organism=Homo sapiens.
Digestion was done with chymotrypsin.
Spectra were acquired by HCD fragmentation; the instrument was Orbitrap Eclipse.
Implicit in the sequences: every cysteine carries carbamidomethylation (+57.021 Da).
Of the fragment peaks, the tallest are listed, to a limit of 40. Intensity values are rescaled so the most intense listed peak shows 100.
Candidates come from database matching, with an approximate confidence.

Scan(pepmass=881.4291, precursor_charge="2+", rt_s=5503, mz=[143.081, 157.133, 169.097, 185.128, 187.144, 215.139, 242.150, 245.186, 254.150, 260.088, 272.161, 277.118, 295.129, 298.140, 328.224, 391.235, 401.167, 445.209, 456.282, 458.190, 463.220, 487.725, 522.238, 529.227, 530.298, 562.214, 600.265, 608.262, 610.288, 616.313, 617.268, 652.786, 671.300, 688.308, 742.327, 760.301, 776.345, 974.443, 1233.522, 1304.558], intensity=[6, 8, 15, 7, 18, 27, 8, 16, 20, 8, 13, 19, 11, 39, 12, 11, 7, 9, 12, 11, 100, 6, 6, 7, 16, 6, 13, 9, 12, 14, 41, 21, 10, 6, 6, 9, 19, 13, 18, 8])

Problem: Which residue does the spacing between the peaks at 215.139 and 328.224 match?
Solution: With a residue mass of 113.084, leucine or isoleucine (L/I) matches the gap of 113.085.

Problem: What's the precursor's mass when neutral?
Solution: A neutral mass of 1760.844 Da follows from (m/z − 1.00728) × 2.

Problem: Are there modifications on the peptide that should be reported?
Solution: No, nothing to report.

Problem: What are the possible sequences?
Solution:
1. TILQCCPTSDGAAAAIL - very strong

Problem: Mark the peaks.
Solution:
- a2, 187.144
- b2, 215.139
- y2, 245.186
- internal SDG, 260.088
- b3, 328.224
- internal PTSD, 401.167
- b4, 456.282
- internal PTSDG, 458.190
- internal PTSDGA, 529.227
- internal LQCC, 562.214
- b5, 616.313
- b6, 776.345
- b8, 974.443
- b11, 1233.522
- b12, 1304.558

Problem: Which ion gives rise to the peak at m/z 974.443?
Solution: m/z 974.443 = b8; the first 8 residues (TILQCCPT), charge 1+.